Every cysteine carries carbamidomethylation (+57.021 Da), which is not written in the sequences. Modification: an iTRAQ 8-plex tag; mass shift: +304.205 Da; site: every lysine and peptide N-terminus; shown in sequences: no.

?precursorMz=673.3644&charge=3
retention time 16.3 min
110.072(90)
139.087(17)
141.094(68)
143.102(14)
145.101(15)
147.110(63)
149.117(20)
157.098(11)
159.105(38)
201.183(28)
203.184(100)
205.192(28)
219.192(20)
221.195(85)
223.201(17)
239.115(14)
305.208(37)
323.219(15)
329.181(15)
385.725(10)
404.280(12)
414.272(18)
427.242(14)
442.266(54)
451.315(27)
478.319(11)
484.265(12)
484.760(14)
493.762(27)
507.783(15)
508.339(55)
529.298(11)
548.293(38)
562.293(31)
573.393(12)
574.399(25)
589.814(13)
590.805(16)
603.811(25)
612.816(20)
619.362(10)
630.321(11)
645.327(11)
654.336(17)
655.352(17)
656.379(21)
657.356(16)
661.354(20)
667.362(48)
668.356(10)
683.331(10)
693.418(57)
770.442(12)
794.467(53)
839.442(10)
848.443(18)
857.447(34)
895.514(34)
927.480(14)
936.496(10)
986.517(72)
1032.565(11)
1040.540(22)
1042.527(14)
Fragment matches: 451.32 (y1), 508.34 (y2), 693.42 (y4), 794.47 (y5), 895.51 (y6), 1032.57 (y7), 442.27 (b1), 529.30 (b2), 657.36 (b3), 329.18 (b3^2+), 770.44 (b4), 385.73 (b4^2+), 986.52 (b6), 493.76 (b6^2+), 562.29 (b7^2+), 612.82 (b8^2+), 619.36 (y3-NH3), 507.78 (y7-H2O^2+), 427.24 (b5-H2O^2+), 484.76 (b6-H2O^2+), 603.81 (b8-H2O^2+), 654.34 (b9-H2O^2+), 683.33 (b10-NH3^2+), 414.27 (a1), 667.36 (parent-H2O^3+), 239.12 (int HT), 110.07 (imm. H), 305.21 (whole tag)
First choice: HSQLTDHTTGQGK [0.99]
Molecular formula: C71[13C]14H140N26[15N]2O28
Theoretical neutral mass: 2017.0802 Da
Precursor error: -4.4 ppm
Share of listed intensity explained: 48%
From protein: MAM and LDL-receptor class A domain-containing protein 1 (C7M84_003985, A0A3R7P772)
Location: 336-348
Neutral mass: 2017.071 Da
Cleavage: one end was not made by the enzyme
Stretches of unproven order: T5-D6, G10-Q11

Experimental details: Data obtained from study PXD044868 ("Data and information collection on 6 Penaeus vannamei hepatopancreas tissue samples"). The sample was taken from Penaeus vannamei. Sample details: material: hepatopancreas; treatment: white spot syndrome virus infection; time: 12 h post infection. Enzyme used for proteolysis: trypsin. Spectra from Q Exactive HF.